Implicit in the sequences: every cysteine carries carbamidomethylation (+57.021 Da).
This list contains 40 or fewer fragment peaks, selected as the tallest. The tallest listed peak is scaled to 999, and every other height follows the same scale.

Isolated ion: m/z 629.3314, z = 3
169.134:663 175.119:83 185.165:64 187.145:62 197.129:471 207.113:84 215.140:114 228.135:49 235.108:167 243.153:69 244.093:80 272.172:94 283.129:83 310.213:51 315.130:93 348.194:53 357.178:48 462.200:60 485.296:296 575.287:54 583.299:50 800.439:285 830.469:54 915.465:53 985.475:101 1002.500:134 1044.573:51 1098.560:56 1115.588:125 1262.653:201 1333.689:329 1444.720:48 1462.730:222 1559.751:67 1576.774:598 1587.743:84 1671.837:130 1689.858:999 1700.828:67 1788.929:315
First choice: PVINEAFLSDTVDGRPR (prob. 99%)
Molecular formula: C82H132N24O27
Mass error: +1.6 ppm
Explained intensity: 87%
Bond coverage: 13 of 16
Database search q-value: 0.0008
Species: Streptomyces rimosus
Peak assignments:
1689.858 → y15
169.134 → a2
1576.774 → y14
197.129 → b2
1333.689 → y12
1788.929 → y16
485.296 → y4
800.439 → y7
1462.730 → y13
1262.653 → y11
1002.500 → y9
1671.837 → y15-H2O
1115.588 → y10
985.475 → y9-NH3
272.172 → y2
315.130 → int(NEA)
175.119 → y1
244.093 → int(NE)
243.153 → y4²⁺
1559.751 → y14-NH3
462.200 → int(NEAF)
1098.560 → y10-NH3
915.465 → y8
348.194 → int(FLS)
310.213 → b3
583.299 → y5-NH3
228.135 → int(IN)
1444.720 → y13-H2O
357.178 → int(INE)

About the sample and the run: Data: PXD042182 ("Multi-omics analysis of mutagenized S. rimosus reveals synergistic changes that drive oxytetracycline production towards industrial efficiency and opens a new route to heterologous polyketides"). Derived from Streptomyces rimosus subsp. rimosus. Multi-omics comparison of wild-type Streptomyces rimosus with a classical-mutagenesis oxytetracycline hyperproducer, and a derivative in which the oxytetracycline cluster was deleted, grown in mannitol minimal medium. Label-free proteomes were taken during the oxytetracycline production phase (24 h) in biological triplicates. The runs here are MaxQuant peak-list partitions that each contain spectra from all samples. Experimental condition: material: cells. Digestion protease: trypsin. The instrument used was Q Exactive HF. Fragment m/z values are singly charged equivalents where a charge could be assigned, and as recorded otherwise.